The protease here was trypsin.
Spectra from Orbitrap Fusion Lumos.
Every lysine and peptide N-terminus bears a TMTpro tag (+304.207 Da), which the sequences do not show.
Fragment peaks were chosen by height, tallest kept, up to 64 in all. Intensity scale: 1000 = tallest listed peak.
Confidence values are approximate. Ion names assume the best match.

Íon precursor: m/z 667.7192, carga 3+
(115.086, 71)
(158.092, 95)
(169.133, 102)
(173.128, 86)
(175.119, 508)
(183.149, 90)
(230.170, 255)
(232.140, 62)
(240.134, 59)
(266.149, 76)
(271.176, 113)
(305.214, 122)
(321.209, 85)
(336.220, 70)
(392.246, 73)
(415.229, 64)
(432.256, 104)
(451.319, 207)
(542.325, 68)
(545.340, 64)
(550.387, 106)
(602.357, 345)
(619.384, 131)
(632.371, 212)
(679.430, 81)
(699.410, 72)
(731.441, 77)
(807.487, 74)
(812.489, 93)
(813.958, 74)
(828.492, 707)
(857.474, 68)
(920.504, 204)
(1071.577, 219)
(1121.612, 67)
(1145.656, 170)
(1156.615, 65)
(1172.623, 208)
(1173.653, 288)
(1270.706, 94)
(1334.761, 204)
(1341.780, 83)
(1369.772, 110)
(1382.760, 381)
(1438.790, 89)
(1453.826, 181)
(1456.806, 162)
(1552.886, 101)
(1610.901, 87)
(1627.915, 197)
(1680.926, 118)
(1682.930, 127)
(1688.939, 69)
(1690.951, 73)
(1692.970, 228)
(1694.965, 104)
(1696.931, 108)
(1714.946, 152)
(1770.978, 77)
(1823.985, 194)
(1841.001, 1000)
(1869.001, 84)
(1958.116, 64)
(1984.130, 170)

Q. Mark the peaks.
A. 175.119: y1, 432.256: y4, 545.340: y5, 632.371: y6, 731.441: y7, 828.492: y8, 1071.577: y11, 1172.623: y12, 1382.760: y14, 392.246: b1, 619.384: b3, 1173.653: b9, 1270.706: b10, 1369.772: b11, 1456.806: b12, 813.958: b14++, 857.474: b15++, 158.092: y1-NH3, 271.176: y2-NH3, 415.229: y4-NH3, 602.357: b3-NH3, 699.410: b4-NH3, 812.489: b5-NH3, 1438.790: b12-H2O, 1696.931: b15-NH3, 1145.656: a9, 1341.780: a11, 305.214: intact tag

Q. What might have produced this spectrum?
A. SARPLTGGEPVSLGSLR, almost certain

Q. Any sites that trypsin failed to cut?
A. Missed cleavages: none.